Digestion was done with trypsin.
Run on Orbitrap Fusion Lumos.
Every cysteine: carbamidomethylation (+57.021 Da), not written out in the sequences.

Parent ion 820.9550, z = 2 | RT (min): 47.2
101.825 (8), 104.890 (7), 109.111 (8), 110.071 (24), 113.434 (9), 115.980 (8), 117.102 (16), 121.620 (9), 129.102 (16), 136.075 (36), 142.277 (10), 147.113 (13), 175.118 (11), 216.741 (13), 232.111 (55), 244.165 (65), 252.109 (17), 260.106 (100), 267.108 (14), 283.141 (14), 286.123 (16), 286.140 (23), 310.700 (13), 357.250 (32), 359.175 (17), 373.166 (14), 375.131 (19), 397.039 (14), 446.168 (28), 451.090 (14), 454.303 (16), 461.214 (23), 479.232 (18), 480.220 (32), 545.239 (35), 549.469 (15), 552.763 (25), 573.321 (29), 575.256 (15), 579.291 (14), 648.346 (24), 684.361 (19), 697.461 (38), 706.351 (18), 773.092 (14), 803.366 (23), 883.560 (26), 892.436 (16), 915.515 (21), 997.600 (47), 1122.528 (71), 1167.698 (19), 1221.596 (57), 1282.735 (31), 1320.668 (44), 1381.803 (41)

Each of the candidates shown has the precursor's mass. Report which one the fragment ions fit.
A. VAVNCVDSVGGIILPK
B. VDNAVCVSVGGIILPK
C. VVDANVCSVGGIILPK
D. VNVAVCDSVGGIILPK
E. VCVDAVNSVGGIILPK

Candidate E, VCVDAVNSVGGIILPK. Ion matches (b and y): 5 for A, 5 for B, 5 for C, 5 for D and 12 for E.

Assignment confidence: 99%
Marked peaks:
147.113  y1+
244.165  y2+
357.250  y3+
697.461  y7+
883.560  y9+
997.600  y10+
1167.698  y12+
1282.735  y13+
1381.803  y14+
260.106  b2+
359.175  b3+
545.239  b5+
129.102  y1-H2O+
232.111  a2+
286.140  int. VDA
375.131  int. CVD
446.168  int. CVDA